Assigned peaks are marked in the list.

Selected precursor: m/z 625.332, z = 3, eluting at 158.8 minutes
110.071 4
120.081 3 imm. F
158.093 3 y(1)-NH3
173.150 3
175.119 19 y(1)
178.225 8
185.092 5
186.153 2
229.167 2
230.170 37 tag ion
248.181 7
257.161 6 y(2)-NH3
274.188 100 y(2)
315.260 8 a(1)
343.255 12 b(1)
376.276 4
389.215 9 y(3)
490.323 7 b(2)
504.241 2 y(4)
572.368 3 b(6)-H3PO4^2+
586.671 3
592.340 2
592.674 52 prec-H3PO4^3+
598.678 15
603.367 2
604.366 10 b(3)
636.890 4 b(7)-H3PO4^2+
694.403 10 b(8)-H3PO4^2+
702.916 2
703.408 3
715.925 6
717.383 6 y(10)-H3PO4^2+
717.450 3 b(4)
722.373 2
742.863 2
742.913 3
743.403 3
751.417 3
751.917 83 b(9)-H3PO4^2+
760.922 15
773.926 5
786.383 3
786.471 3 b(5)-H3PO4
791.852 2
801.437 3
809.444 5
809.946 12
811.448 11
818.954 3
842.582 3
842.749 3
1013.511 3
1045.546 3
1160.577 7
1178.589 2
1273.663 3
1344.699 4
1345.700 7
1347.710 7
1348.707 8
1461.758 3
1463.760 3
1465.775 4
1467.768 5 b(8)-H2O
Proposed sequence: (+229.16)-LFNLS(+79.97)K(+229.16)EDDVR (near certain)
PTMs: a TMT 6/10/11-plex tag on the N-terminus, phosphorylation on S5 and a TMT 6/10/11-plex tag on K6
Formula: C74[13C]8H135N18[15N]2O27P
Matched intensity: 66%
Backbone bonds with an ion: 8 of 10
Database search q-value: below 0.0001
Organism: Mus musculus
Measured neutral mass: 1872.974 Da

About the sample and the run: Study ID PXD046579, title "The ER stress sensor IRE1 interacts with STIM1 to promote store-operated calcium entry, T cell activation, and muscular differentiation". The sample derives from Mus musculus. Digestion enzyme: trypsin. Measured on Orbitrap Fusion Lumos (HCD).